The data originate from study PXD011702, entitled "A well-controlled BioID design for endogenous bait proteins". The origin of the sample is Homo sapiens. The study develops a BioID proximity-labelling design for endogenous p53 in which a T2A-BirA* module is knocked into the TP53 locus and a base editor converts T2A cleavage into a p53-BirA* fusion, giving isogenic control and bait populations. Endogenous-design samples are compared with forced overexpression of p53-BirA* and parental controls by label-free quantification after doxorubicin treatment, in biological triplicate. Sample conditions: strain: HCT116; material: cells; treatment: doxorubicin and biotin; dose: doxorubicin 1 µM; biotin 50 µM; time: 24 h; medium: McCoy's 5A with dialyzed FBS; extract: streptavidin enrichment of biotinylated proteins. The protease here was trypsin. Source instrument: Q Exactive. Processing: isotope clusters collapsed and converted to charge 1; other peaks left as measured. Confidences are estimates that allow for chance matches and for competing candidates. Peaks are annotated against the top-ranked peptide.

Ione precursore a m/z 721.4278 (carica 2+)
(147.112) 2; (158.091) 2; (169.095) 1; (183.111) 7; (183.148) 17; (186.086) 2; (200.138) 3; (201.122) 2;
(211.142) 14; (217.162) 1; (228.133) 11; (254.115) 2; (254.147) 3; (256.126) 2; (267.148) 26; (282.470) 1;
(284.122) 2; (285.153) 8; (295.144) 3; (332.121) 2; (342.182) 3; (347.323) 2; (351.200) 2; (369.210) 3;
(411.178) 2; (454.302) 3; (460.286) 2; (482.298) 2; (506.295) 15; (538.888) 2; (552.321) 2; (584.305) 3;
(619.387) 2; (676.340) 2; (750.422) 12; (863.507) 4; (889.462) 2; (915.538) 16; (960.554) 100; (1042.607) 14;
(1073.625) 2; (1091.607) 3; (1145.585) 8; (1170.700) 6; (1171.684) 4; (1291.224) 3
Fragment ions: y1 +K at 147.112, y4 +PVY at 506.295, y5 +L at 619.387, y6 +M at 750.422, y7 +I at 863.507, y8 +P at 960.554, y9 +L at 1073.625, y10 +P at 1170.700, b2 +LS at 201.122, b4 +AP at 369.210, b5 +L at 482.298, b2-H2O at 183.111, b3-H2O at 254.147, b4-H2O at 351.200, a5 at 454.302, internal AP at 169.095, internal PL-CO at 183.148, internal PL at 211.142, internal SAP at 256.126, internal PIM at 342.182, internal PLPIM at 552.321
Proposed sequence: LSAPLPIMLPVYK
Chance of being right: 0.99
Mods: none
Elemental formula: C70H116N14O16S
Precursor mass error: -0.3 ppm
Intensity explained: 62%
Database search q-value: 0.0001
Neutral mass: 1440.841 Da
Termini: one end was not made by the enzyme
Stretches of unproven order: L1-S2, P10-Y12